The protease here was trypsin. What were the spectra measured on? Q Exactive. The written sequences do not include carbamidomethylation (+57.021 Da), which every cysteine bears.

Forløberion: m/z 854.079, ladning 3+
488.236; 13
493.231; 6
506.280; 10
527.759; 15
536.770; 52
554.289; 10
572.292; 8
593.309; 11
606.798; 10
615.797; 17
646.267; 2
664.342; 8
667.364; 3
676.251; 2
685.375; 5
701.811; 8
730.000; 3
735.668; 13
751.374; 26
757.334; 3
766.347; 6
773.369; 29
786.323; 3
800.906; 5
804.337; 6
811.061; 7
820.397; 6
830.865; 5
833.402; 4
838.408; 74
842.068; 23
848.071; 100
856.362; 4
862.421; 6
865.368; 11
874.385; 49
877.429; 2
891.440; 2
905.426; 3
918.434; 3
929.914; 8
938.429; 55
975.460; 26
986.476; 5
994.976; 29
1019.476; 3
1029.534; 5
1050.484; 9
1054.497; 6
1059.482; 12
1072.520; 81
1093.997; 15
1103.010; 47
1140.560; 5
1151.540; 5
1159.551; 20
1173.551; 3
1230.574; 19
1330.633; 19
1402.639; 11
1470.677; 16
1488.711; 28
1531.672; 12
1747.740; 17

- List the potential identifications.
  ELLSELKSEEGDGTPHSSASPFSR, 0.99

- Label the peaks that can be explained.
  488.236 = y9(2+), 506.280 = y4, 527.759 = y10-H2O(2+), 536.770 = y10(2+), 554.289 = b5-H2O, 572.292 = b5, 593.309 = y5, 606.798 = y12-H2O(2+), 615.797 = y12(2+), 664.342 = y6, 667.364 = b6-H2O, 685.375 = b6, 701.811 = y14(2+), 751.374 = y7, 757.334 = y15-H2O(2+), 766.347 = y15(2+), 773.369 = y22(3+), 811.061 = y23(3+), 820.397 = y8-H2O, 830.865 = y16(2+), 838.408 = y8, 848.071 = precursor-H2O(3+), 865.368 = y17-H2O(2+), 874.385 = y17(2+), 905.426 = b17(2+), 929.914 = y18-NH3(2+), 938.429 = y18(2+), 975.460 = y9, 994.976 = y19(2+), 1019.476 = b20-NH3(2+), 1029.534 = b9, 1050.484 = y20-H2O(2+), 1054.497 = y10-H2O, 1059.482 = y20(2+), 1072.520 = y10, 1093.997 = y21-H2O(2+), 1103.010 = y21(2+), 1140.560 = b10-H2O, 1159.551 = y22(2+), 1173.551 = y11, 1230.574 = y12, 1330.633 = b12, 1402.639 = y14, 1470.677 = b14-H2O, 1488.711 = b14, 1531.672 = y15, 1747.740 = y17